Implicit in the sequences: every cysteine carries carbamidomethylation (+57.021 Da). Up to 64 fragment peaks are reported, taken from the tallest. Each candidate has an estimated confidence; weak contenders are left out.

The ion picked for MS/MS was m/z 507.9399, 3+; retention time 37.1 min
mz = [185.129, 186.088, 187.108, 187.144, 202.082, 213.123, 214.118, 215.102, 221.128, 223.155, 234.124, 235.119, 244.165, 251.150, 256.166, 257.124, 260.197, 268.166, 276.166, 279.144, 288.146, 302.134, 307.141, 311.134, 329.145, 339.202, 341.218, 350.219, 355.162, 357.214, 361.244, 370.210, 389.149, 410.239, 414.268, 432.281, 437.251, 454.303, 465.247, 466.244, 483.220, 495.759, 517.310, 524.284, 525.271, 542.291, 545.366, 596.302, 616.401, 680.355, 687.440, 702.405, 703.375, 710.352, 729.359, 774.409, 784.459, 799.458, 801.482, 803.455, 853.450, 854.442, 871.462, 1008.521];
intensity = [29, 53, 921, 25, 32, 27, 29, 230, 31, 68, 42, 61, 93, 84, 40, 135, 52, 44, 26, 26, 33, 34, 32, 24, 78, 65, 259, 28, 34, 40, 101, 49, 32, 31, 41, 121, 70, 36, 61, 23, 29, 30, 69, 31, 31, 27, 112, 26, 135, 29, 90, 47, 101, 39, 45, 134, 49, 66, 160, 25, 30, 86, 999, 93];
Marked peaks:
ion	m/z
y2 +TR	276.166
y4 +QL	517.310
y6 +GE	703.375
y7 +A	774.409
y8 +P	871.462
y9 +H	1008.521
b2 +SV	187.108
b3 +D	302.134
y8-H2O	853.450
y8-NH3	854.442
y9-H2O^2+	495.759
int VD	215.102
int LH-CO	223.155
int HP	235.119
int LH	251.150
int VLH	350.219
int PAGE	355.162
int DVLH	465.247
int PAGEQ	483.220
int PAGEQL	596.302
Candidate: SVDVLHPAGEQLTR
Estimated confidence: firm
Calculated monoisotopic mass: 1520.7947 Da; Cleavages seen: 8 of 13; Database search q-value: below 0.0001; Taxon: Leishmania mexicana; Neutral mass: 1520.798 Da; Order not fixed by the main ion series: S1-V2, V4-L5, G9-E10, Q11-L12, T13-R14

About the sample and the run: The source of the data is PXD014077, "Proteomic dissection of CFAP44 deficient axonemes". organism=Leishmania mexicana MHOM/GT/2001/U1103. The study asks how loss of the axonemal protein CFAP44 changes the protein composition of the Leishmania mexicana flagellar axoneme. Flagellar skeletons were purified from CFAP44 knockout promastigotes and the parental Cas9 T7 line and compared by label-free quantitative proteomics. Digestion of the proteins employed trypsin. Instrument: Q Exactive; fragmentation: HCD.